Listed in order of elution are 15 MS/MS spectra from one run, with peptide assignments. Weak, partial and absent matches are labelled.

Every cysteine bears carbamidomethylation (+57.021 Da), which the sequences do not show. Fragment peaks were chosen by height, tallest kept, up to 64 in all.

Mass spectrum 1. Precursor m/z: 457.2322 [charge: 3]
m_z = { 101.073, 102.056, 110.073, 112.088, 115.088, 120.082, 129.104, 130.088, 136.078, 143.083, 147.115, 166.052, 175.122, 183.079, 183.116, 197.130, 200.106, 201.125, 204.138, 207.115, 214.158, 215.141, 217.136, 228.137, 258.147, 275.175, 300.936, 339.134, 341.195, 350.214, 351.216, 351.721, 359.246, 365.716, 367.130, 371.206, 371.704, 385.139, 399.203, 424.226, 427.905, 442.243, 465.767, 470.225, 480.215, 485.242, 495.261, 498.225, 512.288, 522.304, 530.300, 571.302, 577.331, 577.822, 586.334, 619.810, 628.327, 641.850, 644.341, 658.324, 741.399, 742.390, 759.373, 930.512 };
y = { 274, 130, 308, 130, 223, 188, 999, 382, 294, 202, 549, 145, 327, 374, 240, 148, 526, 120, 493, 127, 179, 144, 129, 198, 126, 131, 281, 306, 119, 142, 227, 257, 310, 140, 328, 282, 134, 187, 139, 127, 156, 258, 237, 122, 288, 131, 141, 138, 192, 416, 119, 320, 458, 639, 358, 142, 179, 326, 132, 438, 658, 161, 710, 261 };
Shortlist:
  IEN(-nh3)GTITSETGHK (confidence 70%)
Fragment ions: y1-H2O = 129.10, y7 = 759.37, y1 = 147.12, y6 = 658.32, y1-NH3 = 130.09, immonium H = 110.07, b5-H2O = 480.22, y4 = 442.24, EN(-nh3)GT internal = 385.14, a2 = 215.14, b5 = 498.23, immonium E = 102.06, y3 = 341.20

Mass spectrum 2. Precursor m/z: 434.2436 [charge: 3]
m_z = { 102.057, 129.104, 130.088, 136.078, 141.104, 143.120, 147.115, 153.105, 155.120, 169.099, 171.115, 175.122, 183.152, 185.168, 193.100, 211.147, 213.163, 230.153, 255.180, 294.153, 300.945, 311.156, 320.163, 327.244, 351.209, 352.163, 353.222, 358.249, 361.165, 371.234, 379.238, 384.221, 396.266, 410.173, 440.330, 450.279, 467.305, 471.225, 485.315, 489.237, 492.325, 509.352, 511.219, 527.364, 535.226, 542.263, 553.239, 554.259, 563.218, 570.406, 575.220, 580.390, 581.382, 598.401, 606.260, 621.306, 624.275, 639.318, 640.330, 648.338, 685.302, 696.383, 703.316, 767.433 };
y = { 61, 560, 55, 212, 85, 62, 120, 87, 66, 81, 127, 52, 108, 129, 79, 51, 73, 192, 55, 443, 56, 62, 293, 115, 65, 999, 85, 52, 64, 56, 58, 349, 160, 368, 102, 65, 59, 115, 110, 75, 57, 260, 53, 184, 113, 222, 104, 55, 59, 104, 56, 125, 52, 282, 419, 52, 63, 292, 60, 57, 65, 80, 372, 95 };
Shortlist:
  KVVISAPASGD(-h2o)M(ox)K (confidence 50%)
  KVVISAPAS(-h2o)GDM(ox)K (confidence 30%)
These differ only in where the modification sits.
Fragment ions (best match): y7++ = 352.16, y1-H2O = 129.10, y2 = 294.15, y6 = 606.26, y7 = 703.32, PASGD(-h2o) internal = 410.17, y7-CH4SO++ = 320.16, y7-CH4SO = 639.32, b6 = 598.40, b5-H2O = 509.35, y6-CH4SO = 542.26, y2-CH4SO = 230.15, b5 = 527.36, VI-CO internal = 185.17, b6-H2O = 580.39, y1 = 147.12, b3 = 327.24, y5-CH4SO = 471.23, y5 = 535.23, a6 = 570.41, b4 = 440.33, AP-CO internal = 141.10, AP internal = 169.10, VI internal = 213.16, b3-H2O++ = 155.12, y7-H2O = 685.30, VISA internal = 371.23, y1-NH3 = 130.09, b5-H2O++ = 255.18, b2-NH3 = 211.15

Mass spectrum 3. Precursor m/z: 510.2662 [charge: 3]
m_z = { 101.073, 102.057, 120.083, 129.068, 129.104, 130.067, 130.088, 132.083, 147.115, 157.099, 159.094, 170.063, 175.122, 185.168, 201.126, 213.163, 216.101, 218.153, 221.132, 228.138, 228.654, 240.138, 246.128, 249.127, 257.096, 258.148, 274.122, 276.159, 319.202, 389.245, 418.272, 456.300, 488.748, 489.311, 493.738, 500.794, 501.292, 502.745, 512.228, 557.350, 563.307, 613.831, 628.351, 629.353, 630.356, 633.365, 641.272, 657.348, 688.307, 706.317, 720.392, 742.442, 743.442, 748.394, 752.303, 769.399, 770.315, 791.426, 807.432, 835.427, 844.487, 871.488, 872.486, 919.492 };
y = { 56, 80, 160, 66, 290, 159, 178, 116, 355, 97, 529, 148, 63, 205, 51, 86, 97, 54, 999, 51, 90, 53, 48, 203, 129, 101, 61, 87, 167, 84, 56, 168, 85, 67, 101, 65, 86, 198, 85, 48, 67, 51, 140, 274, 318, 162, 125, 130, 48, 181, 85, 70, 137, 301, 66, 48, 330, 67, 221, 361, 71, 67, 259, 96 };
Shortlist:
  TNSTVEKN(-nh3)DTPAIR (confidence 40%)
Fragment ions: y4 = 456.30, y12++ = 657.35, b2 = 216.10, y4++ = 228.65, immonium E = 102.06, y10++ = 563.31, y1 = 175.12, y11++ = 613.83, y7 = 769.40, y5 = 557.35

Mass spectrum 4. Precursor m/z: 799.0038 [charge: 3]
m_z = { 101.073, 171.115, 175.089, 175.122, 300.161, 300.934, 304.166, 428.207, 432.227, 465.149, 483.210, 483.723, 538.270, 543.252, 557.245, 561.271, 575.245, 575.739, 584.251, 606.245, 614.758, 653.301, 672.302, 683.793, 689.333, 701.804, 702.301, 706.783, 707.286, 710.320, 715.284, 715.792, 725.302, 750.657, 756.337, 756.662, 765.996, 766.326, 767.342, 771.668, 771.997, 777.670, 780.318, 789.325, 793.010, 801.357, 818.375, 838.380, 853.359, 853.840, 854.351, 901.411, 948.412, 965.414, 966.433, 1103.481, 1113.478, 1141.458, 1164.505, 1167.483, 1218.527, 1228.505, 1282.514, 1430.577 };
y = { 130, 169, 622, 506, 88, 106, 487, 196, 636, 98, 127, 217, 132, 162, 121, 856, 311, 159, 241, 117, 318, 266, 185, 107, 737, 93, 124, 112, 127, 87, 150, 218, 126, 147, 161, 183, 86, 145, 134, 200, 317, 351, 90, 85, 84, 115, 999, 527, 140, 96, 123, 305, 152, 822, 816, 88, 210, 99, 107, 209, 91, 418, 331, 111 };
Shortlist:
  IGETHDGGAQM(ox)DW(diox)MEQEQER (confidence 60%)
  IGETHDGGAQM(ox)DWM(diox)EQEQER (confidence 25%)
These differ only in where the modification sits.
Source protein: Elongation factor G (fusA, A0A1D2JVD7)
Fragment ions (best match): y6 = 818.38, y4 = 561.27, b10 = 966.43, y5 = 689.33, y3 = 432.23, b9 = 838.38, y1 = 175.12, y2 = 304.17, b12 = 1228.51, precursor-CH4SO+++ = 777.67, y9 = 1282.51, b12++ = 614.76, y8-H2O++ = 575.25, b6 = 653.30, y8++ = 584.25, y10++ isotope = 715.79, b10++ = 483.72, b11 = 1113.48, y8 = 1167.48, y5-NH3 = 672.30, b2 = 171.12, y8-NH3++ = 575.74, y10++ = 715.28, b8 = 767.34, b5 = 538.27, immonium Q = 101.07, b11++ = 557.25, b12-NH3++ = 606.25, y6-NH3 = 801.36, b12-CH4SO = 1164.51, y19++ = 1141.46, DW(diox)M internal = 465.15, b15++ = 853.84, b14-H2O++ = 780.32, b3 = 300.16, b7 = 710.32

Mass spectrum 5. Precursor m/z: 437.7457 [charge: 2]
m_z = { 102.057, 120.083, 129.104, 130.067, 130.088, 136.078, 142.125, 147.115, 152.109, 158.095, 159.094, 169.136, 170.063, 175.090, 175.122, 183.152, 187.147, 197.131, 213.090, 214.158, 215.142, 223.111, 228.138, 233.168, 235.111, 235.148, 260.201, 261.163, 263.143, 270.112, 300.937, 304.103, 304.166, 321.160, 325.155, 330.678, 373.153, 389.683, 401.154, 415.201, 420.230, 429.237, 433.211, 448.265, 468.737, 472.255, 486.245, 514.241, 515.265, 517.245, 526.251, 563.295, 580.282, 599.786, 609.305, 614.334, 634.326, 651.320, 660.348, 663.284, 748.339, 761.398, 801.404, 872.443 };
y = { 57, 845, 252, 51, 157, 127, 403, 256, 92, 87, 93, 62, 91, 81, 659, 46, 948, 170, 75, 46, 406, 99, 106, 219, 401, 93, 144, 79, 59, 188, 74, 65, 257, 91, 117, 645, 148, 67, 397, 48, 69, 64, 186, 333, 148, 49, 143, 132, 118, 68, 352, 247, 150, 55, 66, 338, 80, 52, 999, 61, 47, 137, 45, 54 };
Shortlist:
  ITPN(deam)GMIK (confidence 99%)
Theoretical neutral mass: 873.4630 Da; Bond coverage: 6 of 7
Fragment ions: y6 = 660.35, a2 = 187.15, y6++ = 330.68, b2 = 215.14, PN(deam)GM internal = 401.15, y4 = 448.27, y1 = 147.12, y1-H2O = 129.10, y5 = 563.30, PN(deam)G internal = 270.11, b2-H2O = 197.13, y1-NH3 = 130.09, y2 = 260.20, y7 = 761.40, PN(deam)GMI internal = 514.24, N(deam)GM internal = 304.10

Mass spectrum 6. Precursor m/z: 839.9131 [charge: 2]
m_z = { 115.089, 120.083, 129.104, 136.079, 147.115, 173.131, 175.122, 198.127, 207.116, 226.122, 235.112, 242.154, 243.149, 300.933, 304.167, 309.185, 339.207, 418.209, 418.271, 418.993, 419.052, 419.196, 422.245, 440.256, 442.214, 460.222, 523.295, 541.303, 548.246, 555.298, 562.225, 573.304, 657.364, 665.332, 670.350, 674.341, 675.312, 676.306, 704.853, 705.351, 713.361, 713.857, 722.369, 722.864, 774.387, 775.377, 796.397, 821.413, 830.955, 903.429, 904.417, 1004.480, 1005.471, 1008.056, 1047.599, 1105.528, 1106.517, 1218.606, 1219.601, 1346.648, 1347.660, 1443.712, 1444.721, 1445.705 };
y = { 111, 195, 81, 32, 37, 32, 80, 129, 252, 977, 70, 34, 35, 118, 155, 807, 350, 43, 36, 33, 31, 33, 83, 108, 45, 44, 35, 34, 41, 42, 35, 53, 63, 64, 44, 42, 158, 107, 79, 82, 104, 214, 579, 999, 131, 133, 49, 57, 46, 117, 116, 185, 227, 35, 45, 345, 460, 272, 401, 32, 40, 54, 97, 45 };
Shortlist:
  SFPQLTTEVQEN(deam)ER (confidence 95%)
Theoretical neutral mass: 1677.7846 Da; Bond coverage: 13 of 13; Source protein: Peptidyl-prolyl cis-trans isomerase (BTBSAS_220004, A0A1D2LSK3)
Fragment ions: y12++ = 722.86, y9 = 1106.52, y10 = 1219.60, PQL internal = 339.21, a2 = 207.12, y8 = 1005.47, y12-H2O++ = 713.86, immonium F = 120.08, y2 = 304.17, y6 = 775.38, y7 = 904.42, PQLT internal = 440.26, y5 = 676.31, y12 = 1444.72, y1 = 175.12, b2 = 235.11, y11-H2O++ = 665.33, y13++ = 796.40, b4-H2O = 442.21, PQLTTE internal = 670.35, b4 = 460.22, b5-H2O = 555.30, y11++ = 674.34, y4 = 548.25, y11 = 1347.66, PQLTT internal = 541.30, y3 = 419.20

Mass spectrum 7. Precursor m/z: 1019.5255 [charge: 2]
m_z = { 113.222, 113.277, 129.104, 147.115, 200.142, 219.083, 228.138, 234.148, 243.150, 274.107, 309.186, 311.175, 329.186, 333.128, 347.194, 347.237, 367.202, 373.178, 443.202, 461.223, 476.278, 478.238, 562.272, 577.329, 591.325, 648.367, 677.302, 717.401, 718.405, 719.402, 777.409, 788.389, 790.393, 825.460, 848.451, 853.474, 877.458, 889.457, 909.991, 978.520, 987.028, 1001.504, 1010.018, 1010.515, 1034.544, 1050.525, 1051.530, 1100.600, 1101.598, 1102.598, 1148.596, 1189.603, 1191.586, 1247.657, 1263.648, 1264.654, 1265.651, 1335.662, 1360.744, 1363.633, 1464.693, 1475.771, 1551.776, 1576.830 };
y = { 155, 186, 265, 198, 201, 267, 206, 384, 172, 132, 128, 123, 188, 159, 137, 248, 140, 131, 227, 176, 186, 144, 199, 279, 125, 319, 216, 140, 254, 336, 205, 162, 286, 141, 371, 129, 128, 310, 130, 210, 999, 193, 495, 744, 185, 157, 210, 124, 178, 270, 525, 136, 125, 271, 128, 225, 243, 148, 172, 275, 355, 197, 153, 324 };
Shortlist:
  M(ox)ANKTDLVNSVAEATELSK picked at isotope +1 (confidence 99%)
Theoretical neutral mass: 2036.0096 Da; Bond coverage: 16 of 18; Source protein: HU family DNA-binding protein (hbs, A0A1D2JWY2)
Fragment ions: precursor-CH4SO++ = 987.03, precursor-NH3++ = 1010.52, y11 = 1148.60, precursor-H2O++ = 1010.02, y2 = 234.15, y8 = 848.45, y15 = 1576.83, y6 = 648.37, b8 = 889.46, b7 = 790.39, y5 = 577.33, y12 = 1247.66, b2 = 219.08, y1-H2O = 129.10, y3 = 347.24, b6 = 677.30, y7 = 777.41, b5 = 562.27, y1 = 147.12, y14 = 1475.77, y4 = 476.28, y10 = 1034.54, b4 = 461.22, NK internal = 243.15, y13 = 1360.74, b3 = 333.13, b8-CH4SO = 825.46, b11 = 1189.60, AEAT internal = 373.18, y17++ = 909.99

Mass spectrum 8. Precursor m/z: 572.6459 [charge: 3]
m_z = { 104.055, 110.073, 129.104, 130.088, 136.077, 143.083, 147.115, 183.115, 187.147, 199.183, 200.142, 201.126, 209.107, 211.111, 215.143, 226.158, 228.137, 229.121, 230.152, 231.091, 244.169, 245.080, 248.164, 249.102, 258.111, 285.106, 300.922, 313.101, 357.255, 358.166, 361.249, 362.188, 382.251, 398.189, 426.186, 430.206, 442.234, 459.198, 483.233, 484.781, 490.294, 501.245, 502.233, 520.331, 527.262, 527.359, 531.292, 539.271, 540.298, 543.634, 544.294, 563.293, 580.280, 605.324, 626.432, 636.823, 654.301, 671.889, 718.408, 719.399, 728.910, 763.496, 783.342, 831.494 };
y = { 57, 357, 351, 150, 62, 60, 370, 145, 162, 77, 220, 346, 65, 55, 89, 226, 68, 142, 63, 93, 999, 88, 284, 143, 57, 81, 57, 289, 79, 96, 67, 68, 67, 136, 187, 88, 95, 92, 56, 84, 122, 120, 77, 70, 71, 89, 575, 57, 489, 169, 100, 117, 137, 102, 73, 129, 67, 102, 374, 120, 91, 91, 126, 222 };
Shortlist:
  NILDEEN(-nh3)AAHVGIIPK (confidence 30%)
Fragment ions: y2 = 244.17, y1 = 147.12, immonium H = 110.07, y1-H2O = 129.10, y2-H2O = 226.16, a2 = 200.14, y1-NH3 = 130.09, LDE internal = 358.17, y7 = 763.50, y5 = 527.36, y3 = 357.26, y6 = 626.43, b2 = 228.14, y7++ = 382.25, b2-NH3 = 211.11

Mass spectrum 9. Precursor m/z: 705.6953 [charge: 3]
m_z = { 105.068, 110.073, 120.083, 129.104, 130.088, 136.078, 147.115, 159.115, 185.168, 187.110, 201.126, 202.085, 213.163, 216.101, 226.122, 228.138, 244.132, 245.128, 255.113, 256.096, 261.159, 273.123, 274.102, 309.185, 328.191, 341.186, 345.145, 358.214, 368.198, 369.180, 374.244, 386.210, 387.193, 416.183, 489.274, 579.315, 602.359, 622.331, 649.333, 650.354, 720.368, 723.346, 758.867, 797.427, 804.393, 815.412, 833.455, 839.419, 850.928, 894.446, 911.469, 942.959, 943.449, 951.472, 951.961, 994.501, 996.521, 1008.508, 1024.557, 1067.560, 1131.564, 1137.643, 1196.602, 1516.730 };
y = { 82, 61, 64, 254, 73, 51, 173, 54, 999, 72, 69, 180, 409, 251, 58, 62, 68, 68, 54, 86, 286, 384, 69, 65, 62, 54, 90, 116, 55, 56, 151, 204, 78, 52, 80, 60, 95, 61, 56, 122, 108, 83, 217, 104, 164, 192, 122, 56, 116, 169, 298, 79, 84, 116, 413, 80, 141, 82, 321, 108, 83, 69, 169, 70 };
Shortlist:
  VLN(deam)SAIANAEHNYDLDINK (confidence 99%)
Theoretical neutral mass: 2114.0280 Da; Bond coverage: 14 of 18; Source protein: Large ribosomal subunit protein uL22 (rplV, A0A1D2LCI4)
Fragment ions: a2 = 185.17, y17++ = 951.96, b2 = 213.16, y2 = 261.16, y1-H2O = 129.10, y13++ = 758.87, y14++ = 815.41, y1 = 147.12, y16++ = 894.45, y3 = 374.24, y15++ = 850.93, y5 = 602.36, y17-NH3++ = 943.45, y12++ = 723.35, y9 = 1131.56, y18++ = 1008.51, y4 = 489.27, y8 = 994.50, y17-H2O++ = 942.96, LN(deam)SA internal = 387.19, y1-NH3 = 130.09, y13 = 1516.73, y2-NH3 = 244.13, IN internal = 228.14, b3 = 328.19, immonium H = 110.07, immonium Y = 136.08

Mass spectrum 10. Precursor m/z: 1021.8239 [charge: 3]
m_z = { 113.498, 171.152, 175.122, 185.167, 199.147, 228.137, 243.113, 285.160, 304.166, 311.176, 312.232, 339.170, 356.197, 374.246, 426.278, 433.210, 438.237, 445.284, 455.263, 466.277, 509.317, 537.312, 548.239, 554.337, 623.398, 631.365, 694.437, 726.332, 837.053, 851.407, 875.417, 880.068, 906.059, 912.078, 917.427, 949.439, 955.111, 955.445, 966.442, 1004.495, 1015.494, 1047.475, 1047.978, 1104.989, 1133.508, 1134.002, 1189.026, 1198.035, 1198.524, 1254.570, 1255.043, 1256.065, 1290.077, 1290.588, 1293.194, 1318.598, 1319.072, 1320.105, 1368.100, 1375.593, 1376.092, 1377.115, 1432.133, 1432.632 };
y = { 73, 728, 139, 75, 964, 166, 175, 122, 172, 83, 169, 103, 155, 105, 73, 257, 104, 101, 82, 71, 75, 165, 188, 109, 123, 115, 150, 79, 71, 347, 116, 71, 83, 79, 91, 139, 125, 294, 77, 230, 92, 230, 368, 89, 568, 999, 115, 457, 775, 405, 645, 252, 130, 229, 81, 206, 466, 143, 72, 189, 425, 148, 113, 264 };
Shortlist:
  VVLNGALEGDYNDHIEFINREDDEER picked at isotope +2 (confidence 65%)
  VVLN(deam)GALEGDYNDHIEFINREDDEER picked at isotope +1 (confidence 20%)
  VVLNGALEGDYN(deam)DHIEFINREDDEER picked at isotope +1 (confidence 10%)
The 1 Da shift has two readings: isotope or deamidation.
Source protein: Glutaredoxin (BTBSAS_140013, A0A1D2K7X3)
Fragment ions (best match): y18++ isotope = 1134.00, b2 = 199.15, a2 = 171.15, y18++ = 1133.51, y20++ = 1254.57, y16++ isotope = 1047.98, y13++ = 851.41, y24+++ isotope = 955.45, y3 = 433.21, y16++ = 1047.48, y21++ isotope = 1290.59, y22++ = 1318.60, y4 = 548.24, NGA internal = 243.11, y2 = 304.17, b3 = 312.23, b6-NH3 = 537.31, LNGA internal = 356.20, y1 = 175.12, y21++ = 1290.08, y24+++ = 955.11, LNG internal = 285.16, y19-H2O++ = 1189.03, b6 = 554.34, y17++ = 1104.99, y11++ = 726.33, b4 = 426.28, b5-NH3 = 466.28

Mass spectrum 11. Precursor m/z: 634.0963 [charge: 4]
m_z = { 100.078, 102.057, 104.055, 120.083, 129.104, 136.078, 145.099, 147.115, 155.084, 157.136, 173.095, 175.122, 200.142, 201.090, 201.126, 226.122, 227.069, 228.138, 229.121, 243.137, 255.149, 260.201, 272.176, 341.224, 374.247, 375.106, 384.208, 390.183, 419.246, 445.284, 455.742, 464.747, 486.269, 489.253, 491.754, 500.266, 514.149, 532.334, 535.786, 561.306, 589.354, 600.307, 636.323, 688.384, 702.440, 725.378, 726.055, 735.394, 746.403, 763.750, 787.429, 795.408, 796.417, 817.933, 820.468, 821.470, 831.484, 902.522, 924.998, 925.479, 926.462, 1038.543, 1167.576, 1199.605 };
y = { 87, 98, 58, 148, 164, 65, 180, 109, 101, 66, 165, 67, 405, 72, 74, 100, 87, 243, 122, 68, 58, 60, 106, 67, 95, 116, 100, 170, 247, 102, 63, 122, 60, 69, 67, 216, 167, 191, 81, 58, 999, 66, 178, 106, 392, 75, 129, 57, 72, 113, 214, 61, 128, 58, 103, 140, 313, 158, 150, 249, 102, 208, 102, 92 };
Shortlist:
  ATALNNVSKEEWFRPTVEALTR picked at isotope +1 (confidence 80%)
Fragment ions: y20+++ = 787.43, a2 = 145.10, b2 = 173.10, y15++ = 925.00, immonium F = 120.08, y18+++ = 726.06, y19+++ = 763.75, y11++ = 688.38, b2-H2O = 155.08, b3-H2O = 226.12, immonium E = 102.06, y1 = 175.12

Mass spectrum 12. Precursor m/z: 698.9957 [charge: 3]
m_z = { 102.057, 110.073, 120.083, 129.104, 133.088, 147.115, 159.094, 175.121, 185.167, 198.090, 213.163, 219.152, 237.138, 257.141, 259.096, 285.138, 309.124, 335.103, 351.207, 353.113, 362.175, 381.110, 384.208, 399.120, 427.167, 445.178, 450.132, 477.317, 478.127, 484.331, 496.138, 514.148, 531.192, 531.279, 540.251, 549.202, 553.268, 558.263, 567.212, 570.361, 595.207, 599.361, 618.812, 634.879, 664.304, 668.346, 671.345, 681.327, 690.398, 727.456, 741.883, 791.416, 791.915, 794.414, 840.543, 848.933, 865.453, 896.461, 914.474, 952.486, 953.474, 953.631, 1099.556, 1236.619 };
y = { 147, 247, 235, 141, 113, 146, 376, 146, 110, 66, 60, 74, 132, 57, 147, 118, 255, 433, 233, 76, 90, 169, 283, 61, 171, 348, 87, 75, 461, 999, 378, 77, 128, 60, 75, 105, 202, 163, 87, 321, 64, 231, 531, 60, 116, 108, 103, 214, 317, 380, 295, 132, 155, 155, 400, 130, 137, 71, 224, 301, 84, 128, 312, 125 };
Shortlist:
  EDGD(-h2o)DVFVHFSAIQSDGFK (confidence 40%)
  ED(-h2o)GDDVFVHFSAIQSDGFK (confidence 35%)
  E(-h2o)DGDDVFVHFSAIQSDGFK (confidence 15%)
These differ only in where the modification sits.
Source protein: Cold-shock protein (cspC, A0A1D2KNC0)
Fragment ions (best match): y11++ = 618.81, b5-H2O = 496.14, y10 = 1099.56, y9 = 952.49, y13++ = 741.88, FVH internal = 384.21, immonium H = 110.07, immonium F = 120.08, y3 = 351.21, y6 = 681.33, y5 = 553.27, b4-H2O = 381.11, y14++ isotope = 791.92, y7 = 794.41, a1 = 102.06, y1 = 147.12, y1-H2O = 129.10, y8 = 865.45, y14++ = 791.42, y15++ = 848.93, y11 = 1236.62, y6-NH3 = 664.30, y12++ = 668.35, DVF internal = 362.18, b5 = 514.15, b6-H2O = 595.21, b4 = 399.12, FVHF internal = 531.28

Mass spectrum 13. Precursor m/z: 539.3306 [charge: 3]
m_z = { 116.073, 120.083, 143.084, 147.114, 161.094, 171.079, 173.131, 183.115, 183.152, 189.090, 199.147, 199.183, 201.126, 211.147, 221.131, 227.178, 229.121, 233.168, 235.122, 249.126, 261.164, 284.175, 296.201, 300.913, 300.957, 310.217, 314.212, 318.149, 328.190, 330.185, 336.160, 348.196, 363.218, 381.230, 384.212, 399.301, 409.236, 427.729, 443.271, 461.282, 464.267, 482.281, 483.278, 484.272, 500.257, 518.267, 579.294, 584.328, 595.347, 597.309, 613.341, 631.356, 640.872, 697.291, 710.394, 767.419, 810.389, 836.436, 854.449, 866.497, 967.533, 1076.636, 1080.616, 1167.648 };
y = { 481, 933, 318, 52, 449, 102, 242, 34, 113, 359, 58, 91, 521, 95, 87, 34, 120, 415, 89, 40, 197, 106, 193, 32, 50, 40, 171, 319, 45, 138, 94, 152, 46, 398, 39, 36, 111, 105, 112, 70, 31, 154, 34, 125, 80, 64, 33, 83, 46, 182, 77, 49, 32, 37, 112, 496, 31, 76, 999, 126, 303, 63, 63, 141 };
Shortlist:
  N(deam)LVVLPIVGSTIPHR (confidence 65%)
Fragment ions: a2 = 201.13, y7 = 767.42, y8 = 866.50, b2 = 229.12, y6 = 710.39, y3 = 409.24, y10 = 1076.64, y11++ = 595.35, b3 = 328.19, y7++ = 384.21

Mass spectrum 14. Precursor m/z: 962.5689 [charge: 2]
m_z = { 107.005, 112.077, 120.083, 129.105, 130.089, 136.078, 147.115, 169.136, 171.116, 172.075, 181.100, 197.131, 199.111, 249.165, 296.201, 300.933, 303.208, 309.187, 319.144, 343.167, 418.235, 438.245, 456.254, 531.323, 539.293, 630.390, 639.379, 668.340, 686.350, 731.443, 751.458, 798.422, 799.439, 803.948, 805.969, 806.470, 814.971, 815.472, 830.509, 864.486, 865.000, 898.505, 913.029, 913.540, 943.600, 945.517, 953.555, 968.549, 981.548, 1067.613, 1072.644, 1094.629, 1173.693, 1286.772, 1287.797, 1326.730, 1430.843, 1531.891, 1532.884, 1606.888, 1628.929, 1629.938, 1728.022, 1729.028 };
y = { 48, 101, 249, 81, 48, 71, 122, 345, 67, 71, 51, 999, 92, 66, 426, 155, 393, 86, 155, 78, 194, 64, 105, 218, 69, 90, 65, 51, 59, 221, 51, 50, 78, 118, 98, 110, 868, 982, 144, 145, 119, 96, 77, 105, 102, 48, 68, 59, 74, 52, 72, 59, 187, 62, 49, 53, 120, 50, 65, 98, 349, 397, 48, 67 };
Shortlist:
  VPVPTGSLTELVTVLDK(fo)K (confidence 90%)
Theoretical neutral mass: 1923.0928 Da; Bond coverage: 16 of 17
Fragment ions: b2 = 197.13, y15++ isotope = 815.47, y15++ = 814.97, b3 = 296.20, y15 isotope = 1629.94, y2 = 303.21, y15 = 1628.93, a2 = 169.14, y6 = 731.44, y4 = 531.32, y3 = 418.24, y10 = 1173.69, y7 = 830.51, y1 = 147.12, y13 = 1430.84, y15-NH3++ = 806.47, PTGSL internal = 456.25, y8 = 943.60, y15-H2O++ = 805.97, PT internal = 199.11, y5 = 630.39, y1-H2O = 129.11, PTGS internal = 343.17, y17++ = 913.03, b10 = 981.55, y9 = 1072.64, PVPTGS internal = 539.29, precursor-H2O++ = 953.56, PT-CO internal = 171.12, y16 isotope = 1729.03, y14 isotope = 1532.88, y11 = 1286.77, b11 = 1094.63, PT-H2O internal = 181.10, b8 = 751.46, y14 = 1531.89, y16 = 1728.02, y1-NH3 = 130.09

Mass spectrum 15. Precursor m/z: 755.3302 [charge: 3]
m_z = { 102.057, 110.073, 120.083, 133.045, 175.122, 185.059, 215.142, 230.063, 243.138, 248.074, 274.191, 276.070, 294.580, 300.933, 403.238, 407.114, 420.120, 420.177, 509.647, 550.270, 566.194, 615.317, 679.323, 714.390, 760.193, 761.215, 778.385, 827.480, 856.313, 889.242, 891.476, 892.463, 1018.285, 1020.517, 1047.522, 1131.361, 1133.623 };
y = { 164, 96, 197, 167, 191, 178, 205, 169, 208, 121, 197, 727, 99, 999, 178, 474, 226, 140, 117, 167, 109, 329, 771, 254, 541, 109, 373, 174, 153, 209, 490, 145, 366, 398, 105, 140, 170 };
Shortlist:
  CDMVDDEELLELVEM(ox)EVR, carrying an aluminium ion in place of three protons (+23.958 Da) at an undetermined site (confidence 90%)
Source protein: Elongation factor Tu (tuf, A0A1D2KGU1)
Fragment ions: y5 = 679.32, b2 = 276.07, b6 = 760.19, y7 = 891.48, b3 = 407.11, y8 = 1020.52, y6 = 778.39, b8 = 1018.29, y5-CH4SO = 615.32, y6-CH4SO = 714.39, b7 = 889.24, EL internal = 243.14, EL-CO internal = 215.14, y2 = 274.19, y1 = 175.12, y3 = 403.24, y9 = 1133.62, y4 = 550.27, a1 = 133.05, immonium E = 102.06, b9 = 1131.36, a2 = 248.07

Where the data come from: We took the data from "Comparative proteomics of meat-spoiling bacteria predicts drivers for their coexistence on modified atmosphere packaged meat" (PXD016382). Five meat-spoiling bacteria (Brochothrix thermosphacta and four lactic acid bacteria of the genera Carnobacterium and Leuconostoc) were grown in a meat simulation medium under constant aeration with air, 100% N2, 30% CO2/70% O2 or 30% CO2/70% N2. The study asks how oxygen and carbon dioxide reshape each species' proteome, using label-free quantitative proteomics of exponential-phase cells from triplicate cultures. Cells lysed in 8 M urea by bead beating, reduced (DTT), alkylated (chloroacetamide), trypsin digested, desalted; nanoLC C18 50 min gradient on Q Exactive HF-X, DDA, HCD, positive mode, label-free quantification. Sample conditions: material: bacterial cells; medium: meat simulation medium; time: exponential growth phase. The digesting enzyme was trypsin. The instrument in this experiment was Q Exactive HF-X; ions were fragmented by HCD.